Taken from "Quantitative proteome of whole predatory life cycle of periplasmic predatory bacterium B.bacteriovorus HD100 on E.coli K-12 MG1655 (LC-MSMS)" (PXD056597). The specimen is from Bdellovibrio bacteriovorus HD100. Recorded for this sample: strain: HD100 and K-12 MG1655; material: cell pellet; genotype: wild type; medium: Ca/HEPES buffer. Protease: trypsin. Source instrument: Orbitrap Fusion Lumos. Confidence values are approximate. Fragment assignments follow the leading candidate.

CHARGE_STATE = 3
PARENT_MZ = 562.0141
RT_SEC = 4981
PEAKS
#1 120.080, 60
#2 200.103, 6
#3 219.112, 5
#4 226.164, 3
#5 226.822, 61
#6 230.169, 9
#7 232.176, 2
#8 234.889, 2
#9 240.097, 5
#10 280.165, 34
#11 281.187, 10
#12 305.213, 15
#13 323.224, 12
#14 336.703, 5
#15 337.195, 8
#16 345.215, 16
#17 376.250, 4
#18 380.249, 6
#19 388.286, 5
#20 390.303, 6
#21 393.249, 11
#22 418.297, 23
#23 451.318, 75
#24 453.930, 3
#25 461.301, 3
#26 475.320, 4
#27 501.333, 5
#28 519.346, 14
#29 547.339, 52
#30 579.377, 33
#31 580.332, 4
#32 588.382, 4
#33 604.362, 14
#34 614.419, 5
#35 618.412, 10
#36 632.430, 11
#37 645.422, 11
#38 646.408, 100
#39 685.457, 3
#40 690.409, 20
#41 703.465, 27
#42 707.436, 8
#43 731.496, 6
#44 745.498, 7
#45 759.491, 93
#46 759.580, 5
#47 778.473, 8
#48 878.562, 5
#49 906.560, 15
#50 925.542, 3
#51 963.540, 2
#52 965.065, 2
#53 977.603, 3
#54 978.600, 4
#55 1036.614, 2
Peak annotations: [(451.318, "y1"), (226.164, "y1++"), (579.377, "y2"), (707.436, "y3"), (778.473, "y4"), (925.542, "y5"), (418.297, "b1"), (547.339, "b2"), (646.408, "b3"), (759.491, "b4"), (906.560, "b5"), (977.603, "b6"), (690.409, "y3-NH3"), (390.303, "a1"), (519.346, "a2"), (618.412, "a3"), (731.496, "a4"), (878.562, "a5"), (200.103, "internal AQ"), (219.112, "internal FA"), (120.080, "imm(F)"), (305.213, "cleaved tag")]
Best hit: (tmtpro)-LEVLFAQQK(tmtpro), very high
Chemical formula: C66[13C]14H132N14[15N]4O20 | Monoisotopic mass: 1683.0216 Da | Error: -0.7 ppm | Neutral mass: 1683.020 Da